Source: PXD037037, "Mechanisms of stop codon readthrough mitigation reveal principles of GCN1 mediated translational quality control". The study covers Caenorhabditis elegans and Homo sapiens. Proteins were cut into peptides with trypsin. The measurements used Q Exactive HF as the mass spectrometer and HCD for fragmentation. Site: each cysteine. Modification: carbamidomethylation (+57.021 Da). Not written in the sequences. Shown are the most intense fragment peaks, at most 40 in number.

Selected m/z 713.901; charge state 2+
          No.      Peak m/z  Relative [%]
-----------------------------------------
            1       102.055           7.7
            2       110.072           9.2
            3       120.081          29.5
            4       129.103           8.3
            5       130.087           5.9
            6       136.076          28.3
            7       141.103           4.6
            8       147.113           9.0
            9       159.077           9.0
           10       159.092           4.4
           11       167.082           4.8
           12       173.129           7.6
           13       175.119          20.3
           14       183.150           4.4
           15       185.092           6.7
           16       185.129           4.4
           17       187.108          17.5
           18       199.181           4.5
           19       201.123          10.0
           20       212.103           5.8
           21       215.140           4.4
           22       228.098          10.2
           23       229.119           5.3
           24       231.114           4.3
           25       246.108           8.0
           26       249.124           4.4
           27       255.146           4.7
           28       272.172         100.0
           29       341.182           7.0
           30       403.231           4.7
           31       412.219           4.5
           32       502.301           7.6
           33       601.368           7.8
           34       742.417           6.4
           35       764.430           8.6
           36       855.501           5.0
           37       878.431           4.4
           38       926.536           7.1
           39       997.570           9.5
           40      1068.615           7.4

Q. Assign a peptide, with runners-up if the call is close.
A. SASLAAALLELDPR (prob. 99%)

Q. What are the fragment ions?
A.
  102.055 imm E
  159.077 b2
  173.129 internal SL-CO
  175.119 y1
  185.129 internal LA
  201.123 internal SL
  228.098 b3-H2O
  229.119 internal LD
  246.108 b3
  255.146 y2-NH3
  272.172 y2
  341.182 b4-H2O
  412.219 b5-H2O
  742.417 y6
  855.501 y7
  926.536 y8
  997.570 y9
  1068.615 y10

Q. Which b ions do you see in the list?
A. b2 and b3.

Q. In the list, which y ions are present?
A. y1, y2, y6, y7, y8, y9 and y10.

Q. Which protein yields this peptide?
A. Trans-sialidase (unc-44, Q17489, Caenorhabditis elegans), residues 102 to 115.